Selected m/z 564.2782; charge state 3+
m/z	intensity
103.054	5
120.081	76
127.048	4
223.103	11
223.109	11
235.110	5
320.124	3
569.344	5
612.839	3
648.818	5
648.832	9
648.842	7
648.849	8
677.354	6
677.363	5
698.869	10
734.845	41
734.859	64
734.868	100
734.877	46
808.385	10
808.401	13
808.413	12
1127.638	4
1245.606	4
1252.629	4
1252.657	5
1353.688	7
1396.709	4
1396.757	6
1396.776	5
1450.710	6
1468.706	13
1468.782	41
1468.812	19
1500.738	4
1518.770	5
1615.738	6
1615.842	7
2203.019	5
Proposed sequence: GDFFRATSRLTTDFG, probability 0.99
PTMs: none
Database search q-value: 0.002
Source protein: Transferrin receptor protein 1 (TFRC, P02786)
Species: Homo sapiens
Precursor neutral mass: 1689.813 Da
Stretches of unproven order: G1-D2, R5-T11
Marked peaks: y2 (223.109), y11++ (612.839), y13 (1518.770), b3 (320.124), b11 (1252.657), b12 (1353.688), b12++ (677.354), b13 (1468.706), b13++ (734.859), b14 (1615.738), b14++ (808.401), y13-H2O (1500.738), b13-H2O (1450.710), immonium F (120.081)

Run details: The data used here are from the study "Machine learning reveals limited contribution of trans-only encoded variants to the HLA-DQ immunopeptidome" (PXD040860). The sample was obtained from Homo sapiens. Sample details: run type: fraction series; strain: IHW09043; material: HLA-homozygous B lymphoblastoid cells; medium: RPMI with 15% fetal bovine serum and sodium pyruvate; extract: HLA-DQ-bound peptides (SPVL3 antibody affinity eluate); fraction: RP-HPLC fraction 23. Protease digestion: not performed. Analysis was carried out on TripleTOF 5600.